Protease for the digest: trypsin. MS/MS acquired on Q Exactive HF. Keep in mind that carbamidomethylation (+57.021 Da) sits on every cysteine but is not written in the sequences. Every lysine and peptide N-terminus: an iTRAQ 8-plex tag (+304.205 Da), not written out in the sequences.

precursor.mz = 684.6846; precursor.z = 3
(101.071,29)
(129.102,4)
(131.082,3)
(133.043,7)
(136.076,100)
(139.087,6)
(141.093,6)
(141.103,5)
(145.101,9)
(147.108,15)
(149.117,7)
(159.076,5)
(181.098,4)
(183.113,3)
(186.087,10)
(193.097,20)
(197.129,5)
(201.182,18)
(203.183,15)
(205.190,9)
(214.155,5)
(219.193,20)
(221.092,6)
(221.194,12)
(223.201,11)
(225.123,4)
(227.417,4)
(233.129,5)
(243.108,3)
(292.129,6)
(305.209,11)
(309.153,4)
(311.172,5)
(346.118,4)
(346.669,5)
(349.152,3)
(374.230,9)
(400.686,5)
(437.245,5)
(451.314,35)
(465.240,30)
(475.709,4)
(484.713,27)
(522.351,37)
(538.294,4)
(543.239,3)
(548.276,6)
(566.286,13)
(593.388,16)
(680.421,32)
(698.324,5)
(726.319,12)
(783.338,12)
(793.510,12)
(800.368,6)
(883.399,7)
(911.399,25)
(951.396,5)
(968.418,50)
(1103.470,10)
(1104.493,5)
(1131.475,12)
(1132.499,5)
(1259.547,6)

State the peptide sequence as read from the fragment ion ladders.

Given a precursor m/z of 684.6846 and a charge of 3+, the neutral mass equals 2051.032 Da.

Here is the y series, read from the C-terminus and starting from water plus a proton (19.018):
y1 451.314: +432.296 = K(+304.21)
y2 522.351: +71.037 = A
y3 593.388: +71.037 = A
y4 680.421: +87.033 = S
y5 793.510: +113.089 = L/I
From the final y ion to the whole peptide (MH+): 1258.53 = a stretch that the mass alone does not identify

b ions, from the N-terminus, starting at a proton (1.007):
b1 465.240: +464.233 = C(+57.02) with the terminal +304.21
b2 566.286: +101.046 = T
b3 726.319: +160.033 = C(+57.02)
b4 783.338: +57.019 = G
b5 911.399: +128.061 = Q
b6 968.418: +57.019 = G
b7 1131.475: +163.057 = Y
b8 1259.547: +128.072 = Q

Calculated mass 2051.039 Da; matched peptide CTCGQGYQLSAAK. The ladders do not distinguish L from I.

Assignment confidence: secure, 99%
Ions assigned:
| m/z | ion |
|---|---|
| 136.076 | imm. Y |
| 968.418 | b6 |
| 522.351 | y2 |
| 451.314 | y1 |
| 680.421 | y4 |
| 465.240 | b1 |
| 101.071 | imm. Q |
| 911.399 | b5 |
| 193.097 | internal-GY-CO |
| 593.388 | y3 |
| 566.286 | b2 |
| 726.319 | b3 |
| 1131.475 | b7 |
| 793.510 | y5 |
| 783.338 | b4 |
| 305.209 | tag ion |
| 186.087 | internal-GQ |
| 133.043 | imm. C(cam) |
| 883.399 | a5 |
| 221.092 | internal-GY |
| 1259.547 | b8 |
| 292.129 | internal-YQ |
| 548.276 | b2-H2O |
| 159.076 | internal-SA |
| 698.324 | a3 |
| 437.245 | a1 |
| 951.396 | b6-NH3 |
| 538.294 | a2 |
| 346.118 | internal-CGQ |
| 131.082 | internal-SA-CO |
| 243.108 | internal-GQG |